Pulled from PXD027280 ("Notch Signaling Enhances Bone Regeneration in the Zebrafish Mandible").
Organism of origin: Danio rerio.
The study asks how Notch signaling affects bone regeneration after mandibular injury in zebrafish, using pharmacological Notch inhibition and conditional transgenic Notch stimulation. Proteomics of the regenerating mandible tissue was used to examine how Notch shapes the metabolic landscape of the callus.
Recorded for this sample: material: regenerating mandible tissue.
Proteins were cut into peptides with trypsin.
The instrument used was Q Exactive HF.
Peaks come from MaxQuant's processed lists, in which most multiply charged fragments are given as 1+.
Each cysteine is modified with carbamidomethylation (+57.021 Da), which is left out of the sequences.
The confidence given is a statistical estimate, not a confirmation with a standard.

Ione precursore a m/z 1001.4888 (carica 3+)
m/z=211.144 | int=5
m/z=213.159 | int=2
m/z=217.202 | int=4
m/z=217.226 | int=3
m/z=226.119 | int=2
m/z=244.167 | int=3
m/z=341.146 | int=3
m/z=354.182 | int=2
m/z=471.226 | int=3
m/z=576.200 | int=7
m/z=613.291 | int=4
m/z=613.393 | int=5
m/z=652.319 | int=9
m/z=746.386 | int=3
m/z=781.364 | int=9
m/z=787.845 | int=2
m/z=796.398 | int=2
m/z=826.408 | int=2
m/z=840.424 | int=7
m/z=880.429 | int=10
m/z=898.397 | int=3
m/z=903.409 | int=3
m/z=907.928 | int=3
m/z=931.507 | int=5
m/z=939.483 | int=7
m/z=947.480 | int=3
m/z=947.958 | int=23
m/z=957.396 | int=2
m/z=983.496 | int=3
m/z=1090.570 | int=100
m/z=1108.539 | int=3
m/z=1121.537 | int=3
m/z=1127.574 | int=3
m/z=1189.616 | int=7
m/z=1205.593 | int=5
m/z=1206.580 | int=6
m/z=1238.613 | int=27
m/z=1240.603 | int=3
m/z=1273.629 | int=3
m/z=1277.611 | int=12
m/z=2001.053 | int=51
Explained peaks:
* 211.144 = internal PI
* 213.159 = internal IV
* 226.119 = internal QP
* 341.146 = internal QPD
* 576.200 = internal PDSEM[+15.9949]
* 652.319 = y4
* 781.364 = y5
* 840.424 = b7
* 880.429 = y6
* 898.397 = b16-H2O++
* 939.483 = b8
* 1090.570 = y8
* 1238.613 = b11
Possible identities:
1. LDFIDHVVGNQPDSEM[+15.9949]VPIVEWYQR: 90%
Mods: oxidation on M16
Theoretical neutral mass: 3001.4280 Da
Error: +5.5 ppm
Explained intensity: 53%
Species: Danio rerio
Neutral mass: 3001.445 Da
Order taken from the database: L1-V7, G9-Q11, P12-V17, P18-I19, W22-R25